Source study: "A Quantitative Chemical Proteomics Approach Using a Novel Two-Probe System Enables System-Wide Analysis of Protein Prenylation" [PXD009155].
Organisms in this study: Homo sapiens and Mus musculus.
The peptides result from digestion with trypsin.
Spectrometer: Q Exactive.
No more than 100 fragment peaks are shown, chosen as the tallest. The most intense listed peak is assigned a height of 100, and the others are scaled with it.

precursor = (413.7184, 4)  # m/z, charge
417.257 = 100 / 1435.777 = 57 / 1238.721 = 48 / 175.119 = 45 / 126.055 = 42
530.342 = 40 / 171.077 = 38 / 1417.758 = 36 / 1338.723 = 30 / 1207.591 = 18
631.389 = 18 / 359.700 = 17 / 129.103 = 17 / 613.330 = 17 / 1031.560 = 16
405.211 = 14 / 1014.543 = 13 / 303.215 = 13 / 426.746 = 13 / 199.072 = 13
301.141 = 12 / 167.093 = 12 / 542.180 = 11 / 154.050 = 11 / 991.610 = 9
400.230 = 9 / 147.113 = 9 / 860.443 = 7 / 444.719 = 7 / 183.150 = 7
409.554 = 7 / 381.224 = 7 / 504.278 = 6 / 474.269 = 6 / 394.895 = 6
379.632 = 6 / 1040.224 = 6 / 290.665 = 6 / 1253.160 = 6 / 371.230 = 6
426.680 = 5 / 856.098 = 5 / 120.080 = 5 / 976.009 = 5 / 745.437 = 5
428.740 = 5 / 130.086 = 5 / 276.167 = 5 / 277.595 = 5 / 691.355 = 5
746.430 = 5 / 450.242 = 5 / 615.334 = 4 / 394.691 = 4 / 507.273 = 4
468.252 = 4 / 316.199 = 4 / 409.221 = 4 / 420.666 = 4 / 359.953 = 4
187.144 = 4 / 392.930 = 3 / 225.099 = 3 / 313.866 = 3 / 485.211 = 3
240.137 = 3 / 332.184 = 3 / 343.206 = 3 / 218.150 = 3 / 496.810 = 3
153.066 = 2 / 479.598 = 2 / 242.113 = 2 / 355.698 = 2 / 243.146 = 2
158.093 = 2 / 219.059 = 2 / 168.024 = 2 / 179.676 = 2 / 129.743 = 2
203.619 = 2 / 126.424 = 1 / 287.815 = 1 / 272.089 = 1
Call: ESPLH(cam)GTQNTINKR (confidence 0.75)
Precursor neutral mass: 1650.844 Da
Fragment ions: {"y1-NH3+": 158.093, "y1+": 175.119, "b2-H2O+": 199.072, "NK internal": 243.146, "y2+": 303.215, "y5++": 316.199, "y12++++": 359.700, "y12++++ 13C": 359.953, "y3-NH3+": 400.230, "y10+++": 409.221, "y3+": 417.257, "y7-NH3++": 428.740, "y9-H2O++": 507.273, "y4+": 530.342, "y10++": 613.330, "y5+": 631.389, "PLH(cam)GTQ internal": 691.355, "y6+": 745.437, "y9-NH3+": 1014.543, "y9+": 1031.560, "y11+": 1338.723, "y12-H2O+": 1417.758, "y12+": 1435.777}